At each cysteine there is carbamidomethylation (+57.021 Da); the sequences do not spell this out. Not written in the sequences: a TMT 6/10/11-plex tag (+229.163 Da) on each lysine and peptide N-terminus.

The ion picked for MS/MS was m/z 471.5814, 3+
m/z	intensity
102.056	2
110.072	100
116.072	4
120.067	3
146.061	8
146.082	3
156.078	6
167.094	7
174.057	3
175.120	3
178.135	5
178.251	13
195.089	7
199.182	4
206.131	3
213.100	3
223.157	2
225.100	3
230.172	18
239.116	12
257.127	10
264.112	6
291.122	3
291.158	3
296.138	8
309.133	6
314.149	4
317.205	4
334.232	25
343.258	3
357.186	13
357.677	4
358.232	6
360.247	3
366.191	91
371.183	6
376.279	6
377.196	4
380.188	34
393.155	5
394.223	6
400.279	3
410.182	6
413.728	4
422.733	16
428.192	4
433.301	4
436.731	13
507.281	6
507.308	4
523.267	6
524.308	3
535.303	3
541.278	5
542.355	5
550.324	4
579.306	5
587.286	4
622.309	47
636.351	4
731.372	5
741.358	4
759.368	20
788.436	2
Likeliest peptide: SW(+3.99)DHLINGHT
Estimated confidence: good, 90%
Modifications: oxidation to kynurenine on W2; Calculated mass: 1411.7047 Da; Precursor error: +12.5 ppm; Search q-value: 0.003; From protein: AAA ATPase (Dhaf_2031, B8FRF3); Position in protein: 1141-1150; Protein's organism: Desulfitobacterium hafniense; Stretches of unproven order: none
Peak labels: 102.056 y1-H2O; 110.072 H immonium; 120.067 y1; 167.094 GH-CO internal; 195.089 GH internal; 230.172 tag ion; 239.116 y2-H2O; 257.127 y2; 296.138 y3-H2O; 309.133 NGH internal; 314.149 y3; 317.205 b1; 371.183 b4-H2O^2+; 380.188 b4^2+; 410.182 y4-H2O; 428.192 y4; 436.731 b5^2+; 507.281 b2; 523.267 y5-H2O; 541.278 y5; 622.309 b3; 636.351 y6-H2O; 731.372 a4; 741.358 b4-H2O; 759.368 b4

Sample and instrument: The sample was sourced from Desulfitobacterium hafniense DCB-2. Sample details: strain: DCB-2; material: cells; extract: OFF-Gel peptide fraction; fraction: 08. Proteins were proteolysed with trypsin. MS/MS on Orbitrap Fusion Lumos, fragmentation by HCD.